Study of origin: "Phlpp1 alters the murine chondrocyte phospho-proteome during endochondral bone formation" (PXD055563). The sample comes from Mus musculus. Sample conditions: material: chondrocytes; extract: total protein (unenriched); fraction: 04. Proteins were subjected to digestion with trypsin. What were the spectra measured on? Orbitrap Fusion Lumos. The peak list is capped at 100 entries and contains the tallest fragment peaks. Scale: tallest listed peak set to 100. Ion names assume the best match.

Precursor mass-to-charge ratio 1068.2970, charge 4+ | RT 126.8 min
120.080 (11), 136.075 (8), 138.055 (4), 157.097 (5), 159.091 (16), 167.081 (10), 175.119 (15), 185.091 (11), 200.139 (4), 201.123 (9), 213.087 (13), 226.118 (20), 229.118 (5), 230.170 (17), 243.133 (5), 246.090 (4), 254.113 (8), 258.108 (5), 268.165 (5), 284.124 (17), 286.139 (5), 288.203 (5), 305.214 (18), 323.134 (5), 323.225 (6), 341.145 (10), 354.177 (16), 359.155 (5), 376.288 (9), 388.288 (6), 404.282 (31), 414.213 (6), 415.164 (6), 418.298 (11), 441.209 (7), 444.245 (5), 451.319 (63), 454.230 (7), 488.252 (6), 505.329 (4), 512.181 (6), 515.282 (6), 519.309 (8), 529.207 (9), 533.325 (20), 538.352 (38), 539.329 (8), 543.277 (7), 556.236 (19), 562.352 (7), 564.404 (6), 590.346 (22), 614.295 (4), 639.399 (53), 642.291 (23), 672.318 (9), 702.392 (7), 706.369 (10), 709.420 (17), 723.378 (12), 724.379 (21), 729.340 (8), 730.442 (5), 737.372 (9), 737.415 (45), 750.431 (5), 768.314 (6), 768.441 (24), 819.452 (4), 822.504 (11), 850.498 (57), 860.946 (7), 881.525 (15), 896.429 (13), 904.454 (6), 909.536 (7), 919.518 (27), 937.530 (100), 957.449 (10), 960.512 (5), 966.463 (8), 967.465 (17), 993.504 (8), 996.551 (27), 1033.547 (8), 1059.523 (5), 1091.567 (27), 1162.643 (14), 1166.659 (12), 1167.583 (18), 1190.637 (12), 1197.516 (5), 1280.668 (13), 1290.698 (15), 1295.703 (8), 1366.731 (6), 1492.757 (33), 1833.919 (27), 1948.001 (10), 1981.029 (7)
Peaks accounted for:
451.319: y(1)
538.352: y(2)
639.399: y(3)
768.441: y(4)
881.525: y(5)
996.551: y(6)
1166.659: y(8)
1295.703: y(9)
1366.731: y(10)
404.282: b(1)
533.325: b(2)
590.346: b(3)
737.415: b(4)
850.498: b(5)
937.530: b(6)
1162.643: b(8)
1290.698: b(9)
1492.757: b(11)
750.431: y(4)-H2O
919.518: b(6)-H2O
376.288: a(1)
505.329: a(2)
562.352: a(3)
709.420: a(4)
822.504: a(5)
909.536: a(6)
157.097: int(SP-CO)
167.081: int(SP-H2O)
185.091: int(SP)
201.123: int(LS)
213.087: int(DP)
226.118: int(PQ)
229.118: int(ID)
243.133: int(LE)
246.090: int(MN)
258.108: int(AEG)
284.124: int(PDA)
286.139: int(GID)
354.177: int(PQQ)
359.155: int(PSSS)
414.213: int(NLW)
415.164: int(PDAM)
441.209: int(SPQQ)
529.207: int(PDAMN)
543.277: int(PSSSLA)
556.236: int(PQQSD)
642.291: int(PDAMNL)
120.080: immonium F
159.091: immonium W
305.214: tag ion
Proposed peptide: [TMTpro]-VEGFLSPQQSDPDAMNLWIPSSSLAEGIDLETSK[TMTpro]
ID confidence: 0.99
Molecular formula: C176[13C]14H299N41[15N]4O63S | Calculated monoisotopic mass: 4269.1648 Da | Precursor error: -1.4 ppm | Share of listed intensity explained: 67% | Bond coverage: 18 of 33 | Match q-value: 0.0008 | Species: Mus musculus | Order taken from the database: P7-Q8, S10-D11, P12-L24, G27-I28